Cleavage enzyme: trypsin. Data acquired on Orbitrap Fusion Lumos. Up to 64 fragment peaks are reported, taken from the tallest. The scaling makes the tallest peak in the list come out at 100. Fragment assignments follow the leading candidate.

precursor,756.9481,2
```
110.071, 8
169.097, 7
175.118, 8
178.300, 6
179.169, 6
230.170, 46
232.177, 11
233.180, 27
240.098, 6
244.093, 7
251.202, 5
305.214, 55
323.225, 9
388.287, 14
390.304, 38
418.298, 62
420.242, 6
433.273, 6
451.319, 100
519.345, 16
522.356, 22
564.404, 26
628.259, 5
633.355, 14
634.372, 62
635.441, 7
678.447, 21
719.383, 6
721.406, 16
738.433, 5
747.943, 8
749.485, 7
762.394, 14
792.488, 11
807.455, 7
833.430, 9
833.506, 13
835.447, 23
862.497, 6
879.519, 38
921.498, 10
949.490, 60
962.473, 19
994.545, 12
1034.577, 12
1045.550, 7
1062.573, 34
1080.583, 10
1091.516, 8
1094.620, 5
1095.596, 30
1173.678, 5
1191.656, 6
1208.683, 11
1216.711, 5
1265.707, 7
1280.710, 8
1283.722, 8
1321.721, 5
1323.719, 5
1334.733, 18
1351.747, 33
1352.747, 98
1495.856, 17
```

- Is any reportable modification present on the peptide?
  Yes, the peptide carries a TMTpro tag on the N-terminus and a TMTpro tag on K8.

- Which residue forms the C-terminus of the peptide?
  Lysine, i.e. K.

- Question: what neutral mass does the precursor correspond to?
  1511.882 Da, i.e. (m/z − 1.00728) × 2.

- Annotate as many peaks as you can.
  intact tag 305.21, a1 390.30, b1 418.30, y1 451.32, b2 519.35, y2 564.40, b3 634.37, y3 678.45, b4 721.41, p-H2O²⁺ 747.94, y4 792.49, a5 807.46, b5 835.45, y5-NH3 862.50, y5 879.52, a6 921.50, b6 949.49, y6 994.55, a7 1034.58, b7-NH3 1045.55, b7 1062.57, y7 1095.60

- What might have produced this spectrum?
  (tmtpro)-LTDSNNIK(tmtpro), 0.99

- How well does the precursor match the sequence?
  The theoretical value, m/z 756.9475, yields a relative error of +0.8 ppm.

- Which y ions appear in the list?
  y1, y2, y3, y4, y5, y6 and y7.

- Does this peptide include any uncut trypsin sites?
  None were missed.

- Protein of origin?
  Lysine--tRNA ligase (Kars1, Q99MN1), residues 556 to 563.